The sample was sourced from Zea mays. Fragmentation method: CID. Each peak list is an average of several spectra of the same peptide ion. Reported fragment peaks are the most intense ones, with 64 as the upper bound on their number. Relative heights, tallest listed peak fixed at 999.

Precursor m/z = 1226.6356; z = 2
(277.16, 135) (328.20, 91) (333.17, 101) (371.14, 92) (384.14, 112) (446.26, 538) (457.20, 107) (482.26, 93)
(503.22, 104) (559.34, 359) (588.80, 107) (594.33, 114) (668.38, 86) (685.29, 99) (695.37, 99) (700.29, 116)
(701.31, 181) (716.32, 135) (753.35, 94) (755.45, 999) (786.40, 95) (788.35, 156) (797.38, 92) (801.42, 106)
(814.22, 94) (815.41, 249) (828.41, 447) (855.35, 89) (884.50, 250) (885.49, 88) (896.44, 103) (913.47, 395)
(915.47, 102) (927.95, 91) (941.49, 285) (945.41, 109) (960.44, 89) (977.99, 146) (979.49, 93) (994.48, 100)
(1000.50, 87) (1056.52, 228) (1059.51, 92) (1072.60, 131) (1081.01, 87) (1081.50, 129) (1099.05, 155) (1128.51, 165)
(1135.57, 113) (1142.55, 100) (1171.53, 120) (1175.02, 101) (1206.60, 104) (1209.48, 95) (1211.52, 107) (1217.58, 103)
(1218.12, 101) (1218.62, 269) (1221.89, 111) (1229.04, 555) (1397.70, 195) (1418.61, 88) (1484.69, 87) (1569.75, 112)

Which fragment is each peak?
y3 (333.17) | y4 (446.26) | y5 (559.34) | y7 (755.45) | b8 (828.41) | y8 (884.50) | y8 M+1 (885.49) | b9 (941.49) | y18^2+ (977.99) | b10 (1056.52) | y20^2+ (1099.05) | b11 (1171.53) | p-H2O^2+ (1217.58) | p-NH3^2+ (1218.12) | p-NH3^2+ M+1 (1218.62)

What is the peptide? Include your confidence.
AIALEC(cam)GILDDPNVSEPVIIEGK
Confidence: 99%

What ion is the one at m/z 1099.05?
The ion y20^2+ gives the peak at m/z 1099.05; it corresponds to the last 20 residues (LECGILDDPNVSEPVIIEGK), charge 2+.

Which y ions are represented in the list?
y3, y4, y5, y7, y8, y18 and y20.

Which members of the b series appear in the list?
b8, b9, b10 and b11.